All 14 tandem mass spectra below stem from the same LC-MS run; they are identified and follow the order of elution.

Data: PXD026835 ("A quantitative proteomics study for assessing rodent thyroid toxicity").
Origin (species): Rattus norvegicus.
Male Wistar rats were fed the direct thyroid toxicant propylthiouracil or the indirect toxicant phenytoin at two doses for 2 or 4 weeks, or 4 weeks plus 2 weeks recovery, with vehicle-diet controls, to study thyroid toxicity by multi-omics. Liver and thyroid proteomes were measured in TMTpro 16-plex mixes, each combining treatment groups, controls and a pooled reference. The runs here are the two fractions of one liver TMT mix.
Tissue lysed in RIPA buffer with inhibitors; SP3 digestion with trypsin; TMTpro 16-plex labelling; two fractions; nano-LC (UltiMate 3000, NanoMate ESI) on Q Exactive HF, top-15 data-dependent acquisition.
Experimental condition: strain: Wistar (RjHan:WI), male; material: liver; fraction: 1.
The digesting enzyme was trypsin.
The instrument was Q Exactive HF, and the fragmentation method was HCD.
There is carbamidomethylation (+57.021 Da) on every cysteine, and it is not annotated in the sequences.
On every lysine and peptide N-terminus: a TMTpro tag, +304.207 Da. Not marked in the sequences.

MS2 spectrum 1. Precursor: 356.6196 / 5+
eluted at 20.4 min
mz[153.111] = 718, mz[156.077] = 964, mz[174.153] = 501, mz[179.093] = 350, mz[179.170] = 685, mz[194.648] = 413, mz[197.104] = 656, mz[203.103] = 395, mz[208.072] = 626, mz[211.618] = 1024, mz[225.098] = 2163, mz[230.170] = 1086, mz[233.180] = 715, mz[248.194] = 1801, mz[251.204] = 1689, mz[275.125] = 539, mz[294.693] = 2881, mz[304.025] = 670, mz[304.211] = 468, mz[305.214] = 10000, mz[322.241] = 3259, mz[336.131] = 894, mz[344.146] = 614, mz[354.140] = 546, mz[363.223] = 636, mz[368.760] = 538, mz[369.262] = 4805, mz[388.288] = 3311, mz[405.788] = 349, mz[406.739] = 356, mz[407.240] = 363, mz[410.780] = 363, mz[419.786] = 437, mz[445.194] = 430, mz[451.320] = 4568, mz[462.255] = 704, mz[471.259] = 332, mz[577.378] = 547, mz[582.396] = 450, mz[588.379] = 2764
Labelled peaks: y1 +K (451.320), y2 +H (588.379), y2²⁺ (294.693), y3²⁺ +H (363.223), y4²⁺ +S (406.739), y5²⁺ +E (471.259), b1²⁺ +K (369.262), b2²⁺ +T (419.786), y5-H2O²⁺ (462.255), b2-H2O²⁺ (410.780), ESH-H2O internal (336.131), ESH internal (354.140), cleaved tag (305.214), y4²⁺ isotope (407.240)
First choice: KTESHHK
Assignment confidence: 0.99

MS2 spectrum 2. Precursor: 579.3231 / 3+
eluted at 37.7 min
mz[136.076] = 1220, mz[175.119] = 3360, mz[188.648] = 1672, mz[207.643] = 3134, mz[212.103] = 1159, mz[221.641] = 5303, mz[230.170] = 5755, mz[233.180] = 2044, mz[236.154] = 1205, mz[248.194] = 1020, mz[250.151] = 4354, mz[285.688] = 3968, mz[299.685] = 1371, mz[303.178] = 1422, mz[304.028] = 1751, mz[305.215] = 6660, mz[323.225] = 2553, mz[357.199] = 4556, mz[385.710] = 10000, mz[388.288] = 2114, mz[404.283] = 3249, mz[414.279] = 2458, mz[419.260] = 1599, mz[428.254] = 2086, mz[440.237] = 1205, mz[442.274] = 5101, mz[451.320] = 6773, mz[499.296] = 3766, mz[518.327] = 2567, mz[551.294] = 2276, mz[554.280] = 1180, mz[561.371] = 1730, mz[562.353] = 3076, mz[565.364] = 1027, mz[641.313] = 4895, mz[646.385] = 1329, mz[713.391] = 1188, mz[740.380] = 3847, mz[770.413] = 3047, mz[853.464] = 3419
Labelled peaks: y1 +R (175.119), y3 +GA (303.178), y4 +H (440.237), y5 +N (554.280), y6 +S (641.313), y7 +V (740.380), y8 +L (853.464), b1 +H (442.274), b1²⁺ (221.641), b2 +G (499.296), b2²⁺ (250.151), b3²⁺ +V (299.685), b4 +D (713.391), b4²⁺ (357.199), b5 +G (770.413), b5²⁺ (385.710), a1 (414.279), cleaved tag (305.215)
First choice: HGVDGILVSNHGAR
Assignment confidence: 0.99

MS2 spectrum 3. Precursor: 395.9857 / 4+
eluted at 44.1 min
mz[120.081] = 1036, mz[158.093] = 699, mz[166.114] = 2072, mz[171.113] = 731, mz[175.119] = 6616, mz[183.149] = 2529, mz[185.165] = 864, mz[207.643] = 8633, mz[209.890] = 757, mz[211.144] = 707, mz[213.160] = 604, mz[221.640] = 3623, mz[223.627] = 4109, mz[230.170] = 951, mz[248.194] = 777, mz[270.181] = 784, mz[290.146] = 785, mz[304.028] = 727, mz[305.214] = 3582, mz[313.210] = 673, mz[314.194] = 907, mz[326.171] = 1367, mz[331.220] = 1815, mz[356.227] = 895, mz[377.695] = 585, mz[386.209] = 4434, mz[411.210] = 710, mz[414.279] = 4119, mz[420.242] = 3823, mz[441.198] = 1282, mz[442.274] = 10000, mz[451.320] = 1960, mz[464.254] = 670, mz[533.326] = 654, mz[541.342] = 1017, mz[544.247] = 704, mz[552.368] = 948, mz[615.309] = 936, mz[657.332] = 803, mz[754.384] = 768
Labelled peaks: y1 +R (175.119), y2 +R (331.220), y2²⁺ (166.114), y3²⁺ +D (223.627), y6²⁺ +PLD (386.209), y8²⁺ +GV (464.254), b1 +H (442.274), b1²⁺ (221.640), b2 +V (541.342), b4²⁺ +LG (356.227), y1-NH3 (158.093), y2-H2O (313.210), y2-NH3 (314.194), y4-NH3 (544.247), y5-NH3 (657.332), y6-NH3 (754.384), y6-NH3²⁺ (377.695), a1 (414.279), LG internal (171.113), PL-CO internal (183.149), VL-CO internal (185.165), PL internal (211.144), VL internal (213.160), VLG internal (270.181), PLD internal (326.171), PLDD internal (441.198), cleaved tag (305.214)
First choice: HVLGVPLDDRR
Assignment confidence: 0.99

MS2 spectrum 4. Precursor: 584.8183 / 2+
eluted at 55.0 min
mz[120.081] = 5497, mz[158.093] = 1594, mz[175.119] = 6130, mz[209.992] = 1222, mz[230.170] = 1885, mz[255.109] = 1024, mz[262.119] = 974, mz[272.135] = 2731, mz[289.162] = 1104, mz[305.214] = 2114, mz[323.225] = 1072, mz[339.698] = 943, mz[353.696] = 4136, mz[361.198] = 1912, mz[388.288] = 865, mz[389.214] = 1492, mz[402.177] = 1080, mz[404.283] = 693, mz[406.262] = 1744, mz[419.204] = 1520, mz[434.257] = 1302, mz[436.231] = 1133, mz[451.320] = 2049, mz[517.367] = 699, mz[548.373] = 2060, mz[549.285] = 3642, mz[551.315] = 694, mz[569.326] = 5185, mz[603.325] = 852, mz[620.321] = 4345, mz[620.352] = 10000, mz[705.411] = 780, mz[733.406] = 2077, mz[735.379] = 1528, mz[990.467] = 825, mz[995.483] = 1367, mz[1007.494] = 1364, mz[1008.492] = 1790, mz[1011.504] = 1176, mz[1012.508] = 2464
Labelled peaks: y1 +R (175.119), y2 +N (289.162), y3 +F (436.231), y5 +AI (620.352), y6 +D (735.379), b1 +E (434.257), b2 +D (549.285), b3 +A (620.321), b4 +I (733.406), y1-NH3 (158.093), y2-NH3 (272.135), y3-NH3 (419.204), y5-NH3 (603.325), a1 (406.262), a4 (705.411), FN internal (262.119), immonium F (120.081), cleaved tag (305.214)
First choice: EDAIFNR
Assignment confidence: 0.99

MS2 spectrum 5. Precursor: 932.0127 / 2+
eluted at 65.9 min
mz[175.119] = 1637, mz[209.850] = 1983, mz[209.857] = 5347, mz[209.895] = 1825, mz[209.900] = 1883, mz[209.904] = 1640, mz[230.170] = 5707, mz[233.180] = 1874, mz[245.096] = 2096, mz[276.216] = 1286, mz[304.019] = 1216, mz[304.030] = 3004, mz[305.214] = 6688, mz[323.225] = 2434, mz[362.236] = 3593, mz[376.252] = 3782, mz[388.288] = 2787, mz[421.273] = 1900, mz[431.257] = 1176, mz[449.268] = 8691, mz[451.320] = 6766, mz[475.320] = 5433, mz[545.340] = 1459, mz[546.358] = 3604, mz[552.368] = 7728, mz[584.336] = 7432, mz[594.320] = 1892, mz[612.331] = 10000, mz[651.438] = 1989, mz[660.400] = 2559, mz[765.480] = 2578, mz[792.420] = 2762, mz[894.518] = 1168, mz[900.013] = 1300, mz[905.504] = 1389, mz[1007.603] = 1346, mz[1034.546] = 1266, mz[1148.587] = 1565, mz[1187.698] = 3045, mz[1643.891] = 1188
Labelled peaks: y1 +K (451.320), y2 +T (552.368), y3 +V (651.438), y4 +N (765.480), y5 +E (894.518), y6 +I (1007.603), b1 +G (362.236), b2 +S (449.268), b3 +Y (612.331), y8-CH4SO (1187.698), b2-H2O (431.257), b3-H2O (594.320), b5-CH4SO (792.420), b6-CH4SO (905.504), b7-CH4SO (1034.546), b8-CH4SO (1148.587), a2 (421.273), a3 (584.336), p-CH4SO²⁺ (900.013), PM[+15.9949] internal (245.096), cleaved tag (305.214)
First choice: GSYPM[+15.9949]IENVTK
Assignment confidence: 0.99

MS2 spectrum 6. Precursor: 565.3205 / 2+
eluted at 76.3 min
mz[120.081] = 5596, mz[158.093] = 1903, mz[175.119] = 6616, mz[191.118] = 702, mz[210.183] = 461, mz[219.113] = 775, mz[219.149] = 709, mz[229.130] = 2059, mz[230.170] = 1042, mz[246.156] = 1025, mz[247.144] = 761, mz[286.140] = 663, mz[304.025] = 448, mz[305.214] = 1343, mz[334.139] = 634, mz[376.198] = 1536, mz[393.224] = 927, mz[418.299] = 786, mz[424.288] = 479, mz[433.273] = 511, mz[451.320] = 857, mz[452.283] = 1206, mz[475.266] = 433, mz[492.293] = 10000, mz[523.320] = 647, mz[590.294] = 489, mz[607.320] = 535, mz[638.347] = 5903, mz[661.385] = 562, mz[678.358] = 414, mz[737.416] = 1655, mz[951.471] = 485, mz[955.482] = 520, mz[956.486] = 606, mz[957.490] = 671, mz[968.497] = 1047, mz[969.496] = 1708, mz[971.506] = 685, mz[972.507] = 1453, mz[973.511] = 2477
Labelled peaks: y1 +R (175.119), y2 +A (246.156), y3 +F (393.224), y4 +V (492.293), y5 +D (607.320), y6 +A (678.358), b1 +F (452.283), b2 +A (523.320), b3 +D (638.347), b4 +V (737.416), y1-NH3 (158.093), y2-NH3 (229.130), y3-NH3 (376.198), y4-NH3 (475.266), y5-NH3 (590.294), a1 (424.288), FA-CO internal (191.118), FA internal (219.113), VF-CO internal (219.149), VF internal (247.144), ADV internal (286.140), immonium F (120.081), cleaved tag (305.214)
First choice: FADVFAR
Assignment confidence: 0.99

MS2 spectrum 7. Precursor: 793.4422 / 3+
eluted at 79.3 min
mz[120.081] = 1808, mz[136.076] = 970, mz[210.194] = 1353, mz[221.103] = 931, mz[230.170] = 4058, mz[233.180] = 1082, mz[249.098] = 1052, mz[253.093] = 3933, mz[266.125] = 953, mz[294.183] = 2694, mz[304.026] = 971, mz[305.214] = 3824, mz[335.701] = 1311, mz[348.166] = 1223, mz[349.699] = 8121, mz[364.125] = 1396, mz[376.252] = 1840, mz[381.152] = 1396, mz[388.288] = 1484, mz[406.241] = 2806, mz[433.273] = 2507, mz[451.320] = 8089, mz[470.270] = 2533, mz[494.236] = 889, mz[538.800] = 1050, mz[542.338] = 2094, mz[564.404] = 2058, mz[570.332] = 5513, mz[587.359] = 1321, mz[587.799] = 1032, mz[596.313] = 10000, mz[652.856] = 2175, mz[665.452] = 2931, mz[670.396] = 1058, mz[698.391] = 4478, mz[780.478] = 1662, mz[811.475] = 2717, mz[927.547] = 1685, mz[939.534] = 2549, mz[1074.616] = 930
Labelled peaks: y1 +K (451.320), y2 +L (564.404), y3 +T (665.452), y4 +D (780.478), y5 +F (927.547), y6 +F (1074.616), b1 +A (376.252), b2 +G (433.273), b3 +H (570.332), b4 +Q (698.391), b4²⁺ (349.699), b5 +L (811.475), b5²⁺ (406.241), b6 +Q (939.534), b6²⁺ (470.270), b7²⁺ +H (538.800), b8²⁺ +D (596.313), b9²⁺ +L (652.856), b8-NH3²⁺ (587.799), a3 (542.338), a4 (670.396), HD internal (253.093), HQ internal (266.125), QHD internal (381.152), LQHD internal (494.236), immonium F (120.081), cleaved tag (305.214)
First choice: AGHQLQHDLFFDTLK
Assignment confidence: 0.99

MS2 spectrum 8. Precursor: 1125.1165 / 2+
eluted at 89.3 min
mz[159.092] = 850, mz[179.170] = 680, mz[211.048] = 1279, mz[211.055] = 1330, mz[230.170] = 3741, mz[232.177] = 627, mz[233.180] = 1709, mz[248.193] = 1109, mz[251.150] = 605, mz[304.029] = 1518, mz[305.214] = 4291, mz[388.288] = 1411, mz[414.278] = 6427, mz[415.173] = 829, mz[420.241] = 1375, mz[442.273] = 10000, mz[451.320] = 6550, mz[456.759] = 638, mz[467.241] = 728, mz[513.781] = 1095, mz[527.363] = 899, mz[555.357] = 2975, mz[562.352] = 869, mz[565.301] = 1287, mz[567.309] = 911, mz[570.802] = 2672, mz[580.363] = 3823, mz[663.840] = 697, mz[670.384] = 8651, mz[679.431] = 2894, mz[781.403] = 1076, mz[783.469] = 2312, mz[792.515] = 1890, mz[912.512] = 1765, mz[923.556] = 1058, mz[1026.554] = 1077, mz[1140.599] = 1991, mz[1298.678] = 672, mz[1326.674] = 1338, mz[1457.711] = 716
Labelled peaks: y1 +K (451.320), y2 +E (580.363), y3 +V (679.431), y4 +L (792.515), y5 +M (923.556), b1 +H (442.273), b2 +L (555.357), b3 +D (670.384), b4 +L (783.469), b5 +E (912.512), b6 +N (1026.554), b6²⁺ (513.781), b7 +N (1140.599), b7²⁺ (570.802), b8 +W (1326.674), b8²⁺ (663.840), b9 +M (1457.711), y2-H2O (562.352), a1 (414.278), a2 (527.363), a8 (1298.678), NNW internal (415.173), immonium W (159.092), cleaved tag (305.214)
First choice: HLDLENNWMLVEK
Assignment confidence: 0.99

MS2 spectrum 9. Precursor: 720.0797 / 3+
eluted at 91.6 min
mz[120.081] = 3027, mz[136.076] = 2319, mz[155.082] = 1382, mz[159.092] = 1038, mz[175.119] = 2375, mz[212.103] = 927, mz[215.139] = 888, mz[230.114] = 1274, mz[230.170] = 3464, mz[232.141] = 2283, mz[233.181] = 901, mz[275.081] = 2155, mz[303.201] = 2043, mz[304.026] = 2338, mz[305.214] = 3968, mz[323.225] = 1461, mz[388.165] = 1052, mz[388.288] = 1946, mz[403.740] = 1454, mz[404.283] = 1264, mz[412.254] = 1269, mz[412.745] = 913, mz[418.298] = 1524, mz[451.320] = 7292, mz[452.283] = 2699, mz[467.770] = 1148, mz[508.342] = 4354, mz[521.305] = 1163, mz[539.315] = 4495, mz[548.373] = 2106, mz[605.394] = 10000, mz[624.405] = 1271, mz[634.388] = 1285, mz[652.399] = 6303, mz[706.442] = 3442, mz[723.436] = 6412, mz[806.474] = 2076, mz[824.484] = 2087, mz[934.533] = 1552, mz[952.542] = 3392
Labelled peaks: y1 +K (451.320), y2 +G (508.342), y3 +P (605.394), y3²⁺ (303.201), y4 +T (706.442), b1 +F (452.283), b2 +S (539.315), b3 +I (652.399), b4 +A (723.436), b5 +T (824.484), b6 +Q (952.542), b2-H2O (521.305), b3-H2O (634.388), b5-H2O (806.474), b6-H2O (934.533), a3 (624.405), PG internal (155.082), TQ-H2O internal (212.103), IT internal (215.139), TQ internal (230.114), CN internal (275.081), ICN internal (388.165), immonium F (120.081), cleaved tag (305.214)
First choice: FSIATQICNITPGK
Assignment confidence: 0.99

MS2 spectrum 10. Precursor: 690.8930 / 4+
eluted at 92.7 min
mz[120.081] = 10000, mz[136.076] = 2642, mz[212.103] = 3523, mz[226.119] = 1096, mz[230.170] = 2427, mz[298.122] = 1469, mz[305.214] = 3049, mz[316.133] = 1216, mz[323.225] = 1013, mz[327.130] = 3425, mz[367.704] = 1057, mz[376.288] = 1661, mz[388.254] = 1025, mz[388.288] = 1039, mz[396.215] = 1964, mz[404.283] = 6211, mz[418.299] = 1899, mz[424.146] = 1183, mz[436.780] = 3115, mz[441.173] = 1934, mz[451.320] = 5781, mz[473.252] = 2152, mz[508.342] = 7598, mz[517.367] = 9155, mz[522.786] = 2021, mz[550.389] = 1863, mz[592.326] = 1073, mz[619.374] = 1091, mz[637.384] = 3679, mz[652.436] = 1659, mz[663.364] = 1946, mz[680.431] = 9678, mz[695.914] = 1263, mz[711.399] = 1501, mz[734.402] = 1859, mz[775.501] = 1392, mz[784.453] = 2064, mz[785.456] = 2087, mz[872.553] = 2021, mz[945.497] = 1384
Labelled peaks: y1 +K (451.320), y2 +V (550.389), y4 +PQ (775.501), y4²⁺ (388.254), y5 +P (872.553), y5²⁺ (436.780), b3 +GTE (592.326), b4 +A (663.364), b5 +A (734.402), b8-H2O (945.497), cleaved tag (305.214)
First choice: GTEAAGATVVEAVPMSLPPQVK
Assignment confidence: 0.90

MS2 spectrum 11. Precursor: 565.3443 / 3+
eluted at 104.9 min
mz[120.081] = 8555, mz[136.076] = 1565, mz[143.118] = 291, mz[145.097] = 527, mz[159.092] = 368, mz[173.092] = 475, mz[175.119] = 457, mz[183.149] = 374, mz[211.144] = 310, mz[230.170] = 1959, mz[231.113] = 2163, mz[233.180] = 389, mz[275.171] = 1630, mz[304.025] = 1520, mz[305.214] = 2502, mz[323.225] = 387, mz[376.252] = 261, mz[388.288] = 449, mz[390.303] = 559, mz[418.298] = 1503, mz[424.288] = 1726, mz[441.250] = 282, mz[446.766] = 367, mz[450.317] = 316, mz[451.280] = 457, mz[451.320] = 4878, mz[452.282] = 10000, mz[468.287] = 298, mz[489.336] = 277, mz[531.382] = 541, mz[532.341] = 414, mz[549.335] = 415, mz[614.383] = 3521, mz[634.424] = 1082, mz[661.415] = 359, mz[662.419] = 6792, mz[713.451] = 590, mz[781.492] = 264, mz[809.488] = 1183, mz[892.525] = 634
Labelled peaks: y1 +K (451.320), y2 +Y (614.383), y3 +V (713.451), b1 +F (452.282), b2 +P (549.335), b3 +L (662.419), b4 +F (809.488), b5-H2O (892.525), a1 (424.288), a3 (634.424), a4 (781.492), TA-CO internal (145.097), TA internal (173.092), PL-CO internal (183.149), PL internal (211.144), immonium F (120.081), immonium Y (136.076), cleaved tag (305.214)
First choice: FPLFTAVYK
Assignment confidence: 0.99

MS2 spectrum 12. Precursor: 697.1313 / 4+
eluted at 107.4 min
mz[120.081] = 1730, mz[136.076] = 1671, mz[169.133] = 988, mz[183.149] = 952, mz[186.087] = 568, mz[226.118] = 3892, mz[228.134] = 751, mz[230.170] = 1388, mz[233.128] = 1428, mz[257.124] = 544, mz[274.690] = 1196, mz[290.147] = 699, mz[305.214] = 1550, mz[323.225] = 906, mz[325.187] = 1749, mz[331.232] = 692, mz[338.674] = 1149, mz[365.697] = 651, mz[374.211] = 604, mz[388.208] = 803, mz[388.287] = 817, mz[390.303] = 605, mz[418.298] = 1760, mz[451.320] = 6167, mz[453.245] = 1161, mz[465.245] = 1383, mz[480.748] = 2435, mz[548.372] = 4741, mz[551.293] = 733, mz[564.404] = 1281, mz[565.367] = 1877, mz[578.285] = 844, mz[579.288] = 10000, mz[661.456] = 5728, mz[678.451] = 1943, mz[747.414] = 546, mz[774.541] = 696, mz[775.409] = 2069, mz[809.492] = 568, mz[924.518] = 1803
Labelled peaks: y1 +K (451.320), y2 +L (564.404), y3 +P (661.456), y3²⁺ (331.232), y4 +L (774.541), y7²⁺ +QVQ (565.367), b1 +C (465.245), b2 +N (579.288), b4 +PV (775.409), a2 (551.293), a4 (747.414), QG internal (186.087), PQ internal (226.118), VQ internal (228.134), QGA internal (257.124), PVQ internal (325.187), PQVQ internal (453.245), immonium F (120.081), immonium Y (136.076), cleaved tag (305.214)
First choice: CNPVQGAMYSFPQVQLPLK
Assignment confidence: 0.90

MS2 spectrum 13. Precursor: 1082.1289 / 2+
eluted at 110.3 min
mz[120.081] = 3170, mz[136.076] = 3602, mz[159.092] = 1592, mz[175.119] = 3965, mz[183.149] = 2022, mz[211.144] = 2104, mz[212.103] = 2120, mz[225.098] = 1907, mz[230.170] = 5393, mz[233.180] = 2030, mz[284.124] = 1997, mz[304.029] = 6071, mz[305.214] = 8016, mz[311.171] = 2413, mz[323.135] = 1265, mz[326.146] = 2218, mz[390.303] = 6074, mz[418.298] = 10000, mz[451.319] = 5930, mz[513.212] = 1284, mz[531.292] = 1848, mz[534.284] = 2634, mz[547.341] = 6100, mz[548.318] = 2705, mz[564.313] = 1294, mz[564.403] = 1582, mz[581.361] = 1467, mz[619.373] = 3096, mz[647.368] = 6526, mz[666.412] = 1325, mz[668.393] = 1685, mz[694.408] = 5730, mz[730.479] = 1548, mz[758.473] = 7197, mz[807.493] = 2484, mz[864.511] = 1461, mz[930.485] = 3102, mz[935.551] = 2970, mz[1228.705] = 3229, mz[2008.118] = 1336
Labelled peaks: y1 +R (175.119), y4 +PIY (548.318), y11 (1228.705), b1 +L (418.298), b2 +E (547.341), b3 +F (694.408), b4 +I (807.493), b5 +Q (935.551), y4-NH3 (531.292), a1 (390.303), a3 (666.412), IP-CO internal (183.149), IP internal (211.144), PN internal (212.103), PNV internal (311.171), immonium F (120.081), immonium Y (136.076), cleaved tag (305.214)
First choice: LEFIQPNVISGIPIYR
Assignment confidence: 0.90

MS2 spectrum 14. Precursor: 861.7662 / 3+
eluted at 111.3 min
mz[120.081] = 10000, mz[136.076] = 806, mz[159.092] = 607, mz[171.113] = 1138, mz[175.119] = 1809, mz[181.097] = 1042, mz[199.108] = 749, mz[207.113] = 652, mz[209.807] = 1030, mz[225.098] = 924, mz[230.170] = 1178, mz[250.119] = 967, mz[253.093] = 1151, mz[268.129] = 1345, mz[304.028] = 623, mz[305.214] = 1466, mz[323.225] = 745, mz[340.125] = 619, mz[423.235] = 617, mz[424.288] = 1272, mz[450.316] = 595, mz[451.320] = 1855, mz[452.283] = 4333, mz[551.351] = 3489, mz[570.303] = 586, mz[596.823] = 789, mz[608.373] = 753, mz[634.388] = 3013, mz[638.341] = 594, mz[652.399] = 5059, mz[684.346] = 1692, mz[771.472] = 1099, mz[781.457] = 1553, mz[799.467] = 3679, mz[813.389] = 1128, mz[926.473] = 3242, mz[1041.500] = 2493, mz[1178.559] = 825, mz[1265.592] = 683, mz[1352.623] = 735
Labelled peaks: y1 +R (175.119), y3 +FT (423.235), y4 +F (570.303), y5 +N (684.346), y6 +E (813.389), y7 +L (926.473), y8 +D (1041.500), y9 +H (1178.559), y10 +S (1265.592), y11 +S (1352.623), b1 +F (452.283), b2 +V (551.351), b3 +T (652.399), b4 +F (799.467), b3-H2O (634.388), b4-H2O (781.457), a1 (424.288), a4 (771.472), PT-CO internal (171.113), PT-H2O internal (181.097), PT internal (199.108), SH internal (225.098), HD internal (253.093), SHD internal (340.125), immonium F (120.081), cleaved tag (305.214)
First choice: FVTFPTSFSSHDLENFFTR
Assignment confidence: 0.99